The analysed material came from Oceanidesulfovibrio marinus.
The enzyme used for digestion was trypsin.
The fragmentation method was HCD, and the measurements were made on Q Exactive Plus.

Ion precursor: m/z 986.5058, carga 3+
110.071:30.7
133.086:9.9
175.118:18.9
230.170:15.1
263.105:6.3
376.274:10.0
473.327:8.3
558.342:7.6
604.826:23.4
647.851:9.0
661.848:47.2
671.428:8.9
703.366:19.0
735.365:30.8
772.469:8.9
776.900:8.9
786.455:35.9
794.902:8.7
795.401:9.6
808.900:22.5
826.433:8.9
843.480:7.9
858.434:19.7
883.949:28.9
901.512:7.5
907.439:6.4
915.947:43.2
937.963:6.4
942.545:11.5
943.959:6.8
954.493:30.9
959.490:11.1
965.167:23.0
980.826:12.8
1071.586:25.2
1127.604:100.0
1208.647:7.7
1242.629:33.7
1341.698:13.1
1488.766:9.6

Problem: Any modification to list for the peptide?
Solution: Yes. Modification list: a TMT 6/10/11-plex tag on the N-terminus, deamidation on N5 and oxidation on M11.

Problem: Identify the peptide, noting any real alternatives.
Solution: (+229.16)-TLNIN(+0.98)GVEHNM(+15.99)FVDPEESLANVLR - firm

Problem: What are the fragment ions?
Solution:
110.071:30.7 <Imm-H>
133.086:9.9 <unassigned>
175.118:18.9 <y1>
230.170:15.1 <intact tag>
263.105:6.3 <unassigned>
376.274:10.0 <unassigned>
473.327:8.3 <unassigned>
558.342:7.6 <b3>
604.826:23.4 <b9++>
647.851:9.0 <unassigned>
661.848:47.2 <b10++>
671.428:8.9 <b4>
703.366:19.0 <unassigned>
735.365:30.8 <b11++>
772.469:8.9 <y7>
776.900:8.9 <unassigned>
786.455:35.9 <b5>
794.902:8.7 <unassigned>
795.401:9.6 <unassigned>
808.900:22.5 <b12++>
826.433:8.9 <unassigned>
843.480:7.9 <b6>
858.434:19.7 <b13++>
883.949:28.9 <unassigned>
901.512:7.5 <y8>
907.439:6.4 <b14-NH3++>
915.947:43.2 <b14++>
937.963:6.4 <unassigned>
942.545:11.5 <b7>
943.959:6.8 <y16++>
954.493:30.9 <unassigned>
959.490:11.1 <unassigned>
965.167:23.0 <prec-CH4SO+++>
980.826:12.8 <prec-NH3+++>
1071.586:25.2 <b8>
1127.604:100.0 <y10>
1208.647:7.7 <b9>
1242.629:33.7 <y11>
1341.698:13.1 <y12>
1488.766:9.6 <y13>